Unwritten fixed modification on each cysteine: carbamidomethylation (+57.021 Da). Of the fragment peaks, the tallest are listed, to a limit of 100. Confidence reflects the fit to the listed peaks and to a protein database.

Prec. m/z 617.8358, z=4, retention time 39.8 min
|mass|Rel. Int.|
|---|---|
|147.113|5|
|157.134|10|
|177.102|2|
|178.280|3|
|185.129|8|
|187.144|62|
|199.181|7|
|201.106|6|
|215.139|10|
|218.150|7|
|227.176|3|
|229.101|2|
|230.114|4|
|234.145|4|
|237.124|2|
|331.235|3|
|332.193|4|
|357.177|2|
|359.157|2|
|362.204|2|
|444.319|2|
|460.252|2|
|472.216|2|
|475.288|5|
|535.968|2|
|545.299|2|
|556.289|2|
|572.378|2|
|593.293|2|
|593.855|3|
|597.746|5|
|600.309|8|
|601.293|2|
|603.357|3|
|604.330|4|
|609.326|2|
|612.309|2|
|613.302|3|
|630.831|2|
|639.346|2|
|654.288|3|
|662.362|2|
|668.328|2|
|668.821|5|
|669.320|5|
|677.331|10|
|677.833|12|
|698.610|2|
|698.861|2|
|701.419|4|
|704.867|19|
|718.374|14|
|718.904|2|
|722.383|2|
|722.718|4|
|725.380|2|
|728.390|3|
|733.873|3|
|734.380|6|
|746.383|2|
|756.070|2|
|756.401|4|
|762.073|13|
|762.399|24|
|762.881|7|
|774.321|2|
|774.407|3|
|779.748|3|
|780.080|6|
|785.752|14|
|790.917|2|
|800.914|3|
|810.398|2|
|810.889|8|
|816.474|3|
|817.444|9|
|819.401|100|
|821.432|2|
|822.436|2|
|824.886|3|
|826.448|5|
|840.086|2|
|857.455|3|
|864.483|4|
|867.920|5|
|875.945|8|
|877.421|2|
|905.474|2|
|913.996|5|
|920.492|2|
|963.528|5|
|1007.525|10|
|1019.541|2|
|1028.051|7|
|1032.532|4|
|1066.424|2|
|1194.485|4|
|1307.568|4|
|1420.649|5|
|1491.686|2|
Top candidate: IATQEVLIRHFQSQVNELQSK, probability 99%
Mods: none
Formula: C108H178N32O34
Precursor mass error: -1.7 ppm
Intensity explained: 22%
Backbone bonds with an ion: 16 of 20
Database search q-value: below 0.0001
Protein's organism: Homo sapiens
Peak labels: 147.113 [y1] | 157.134 [a2] | 185.129 [b2] | 234.145 [y2] | 357.177 [int QEV] | 359.157 [int TQE] | 362.204 [y3] | 475.288 [y4] | 604.330 [y5] | 718.374 [y6] | 718.904 [b12 2+] | 728.390 [y18 3+] | 762.073 [y19 3+] | 785.752 [y20 3+] | 800.914 [y13 2+] | 817.444 [y7] | 826.448 [b14 2+] | 857.455 [y14 2+] | 913.996 [y15 2+] | 963.528 [y16 2+] | 1019.541 [y17-NH3 2+] | 1028.051 [y17 2+] | 1032.532 [y9]
Likely interfering peptide: TLNDMRQEYEQLIAK, charge 3, m/z 617.98; its peaks: 215.139 [b2] | 218.150 [y2] | 331.235 [y3] | 444.319 [y4] | 572.378 [y5] | 701.419 [y6] | 864.483 [y7]

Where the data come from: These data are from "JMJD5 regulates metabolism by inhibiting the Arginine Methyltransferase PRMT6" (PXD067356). Organisms in this study: Homo sapiens and Mus musculus. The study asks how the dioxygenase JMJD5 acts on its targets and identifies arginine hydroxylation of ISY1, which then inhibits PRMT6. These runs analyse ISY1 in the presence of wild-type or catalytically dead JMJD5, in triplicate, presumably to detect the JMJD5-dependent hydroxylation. Experimental condition: genotype: JMJD5 catalytically dead mutant. Proteolytic enzyme: trypsin. The peptide ions were fragmented by HCD; the mass spectrometer was Orbitrap Fusion Lumos.